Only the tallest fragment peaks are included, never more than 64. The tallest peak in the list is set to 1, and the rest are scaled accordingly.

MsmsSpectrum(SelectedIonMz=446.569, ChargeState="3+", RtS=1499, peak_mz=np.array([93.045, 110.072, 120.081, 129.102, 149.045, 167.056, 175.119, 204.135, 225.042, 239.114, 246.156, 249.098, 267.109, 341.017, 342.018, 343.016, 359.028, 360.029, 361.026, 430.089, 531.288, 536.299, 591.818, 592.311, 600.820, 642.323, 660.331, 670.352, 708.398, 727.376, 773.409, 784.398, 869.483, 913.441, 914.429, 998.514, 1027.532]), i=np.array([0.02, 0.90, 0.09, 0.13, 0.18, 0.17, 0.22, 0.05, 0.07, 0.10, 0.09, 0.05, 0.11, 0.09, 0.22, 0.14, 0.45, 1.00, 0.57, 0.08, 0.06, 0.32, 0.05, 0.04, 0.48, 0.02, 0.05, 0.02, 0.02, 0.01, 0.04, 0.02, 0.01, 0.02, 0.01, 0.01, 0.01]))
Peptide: HEAARLEENLR
Chance of being right: 0.99
Modifications: none
Elemental formula: C55H92N20O19
Calculated mass: 1336.6848 Da
Share of listed intensity explained: 41%
Bonds covered: 6 of 10
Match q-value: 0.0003
Protein: Nuclear receptor corepressor 1 (Ncor1, Q60974)
Position in protein: 1860-1870
Organism: Mus musculus
Measured neutral mass: 1336.685 Da
Stretches of unproven order: A3-R5, E8-L10
Ions assigned:
imm. H: 110.072
y1: 175.119
a2: 239.114
b2-18: 249.098
b2: 267.109
y4: 531.288
y9^2: 536.299
y10-18^2: 591.818
y10-17^2: 592.311
y10^2: 600.820
y5-18: 642.323
y5: 660.331
y6: 773.409

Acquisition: Biological source: Mus musculus. Protease for the digest: trypsin. Spectra were recorded on Q Exactive HF-X using HCD fragmentation.